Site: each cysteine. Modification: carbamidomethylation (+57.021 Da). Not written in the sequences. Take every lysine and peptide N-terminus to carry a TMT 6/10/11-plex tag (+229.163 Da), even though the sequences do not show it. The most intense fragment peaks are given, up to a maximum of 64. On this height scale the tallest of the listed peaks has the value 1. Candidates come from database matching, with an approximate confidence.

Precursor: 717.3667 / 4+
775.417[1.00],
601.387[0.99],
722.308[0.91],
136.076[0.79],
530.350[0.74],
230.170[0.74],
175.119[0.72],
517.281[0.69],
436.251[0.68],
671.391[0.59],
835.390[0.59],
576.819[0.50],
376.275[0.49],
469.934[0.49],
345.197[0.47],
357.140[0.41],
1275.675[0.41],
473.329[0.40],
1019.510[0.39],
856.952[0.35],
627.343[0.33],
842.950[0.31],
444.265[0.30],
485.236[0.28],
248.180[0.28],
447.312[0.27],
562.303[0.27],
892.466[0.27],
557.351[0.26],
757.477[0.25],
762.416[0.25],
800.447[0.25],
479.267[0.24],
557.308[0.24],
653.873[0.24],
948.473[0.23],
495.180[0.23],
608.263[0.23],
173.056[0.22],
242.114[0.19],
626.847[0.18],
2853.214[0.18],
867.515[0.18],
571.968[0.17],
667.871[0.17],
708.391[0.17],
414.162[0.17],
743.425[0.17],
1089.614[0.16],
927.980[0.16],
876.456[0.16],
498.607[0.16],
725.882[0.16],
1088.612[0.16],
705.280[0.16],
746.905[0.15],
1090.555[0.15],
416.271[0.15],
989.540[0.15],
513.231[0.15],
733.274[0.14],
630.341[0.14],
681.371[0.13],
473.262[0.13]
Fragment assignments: 175.119 is y1, 495.180 is y3, 608.263 is y4, 722.308 is y5, 835.390 is y6, 948.473 is y7, 1019.510 is y8, 1090.555 is y9, 576.819 is b6++, 705.280 is y5-NH3, 136.076 is immonium Y, 230.170 is tag ion
Leading candidate: AKYESDM(+15.99)VTGGYAALINLCCR
Assignment confidence: 90%
Other contenders: n/a
Mods: oxidation on M7
Chemical formula: C117[13C]8H202N30[15N]2O38S3
Calculated monoisotopic mass: 2865.4229 Da
Error: +5.2 ppm
Explained intensity: 26%
Bond coverage: 9 of 20
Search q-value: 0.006
Source protein: Leucine-rich PPR motif-containing protein, mitochondrial (LRPPRC, P42704)
Position in protein: 703-723
Neutral mass: 2865.438 Da
Order taken from the database: A1-D6, M7-Y12

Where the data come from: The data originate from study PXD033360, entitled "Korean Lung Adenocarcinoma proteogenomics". The sample derives from Homo sapiens. Conditions of this sample: material: lung tissue; clinical group: never-smoker lung adenocarcinoma without EGFR or ALK alteration; extract: tryptic peptides, high-pH reversed-phase fraction, global proteome; fraction: 13. The proteins were cleaved with trypsin. Fragmentation: HCD; instrument: Q Exactive.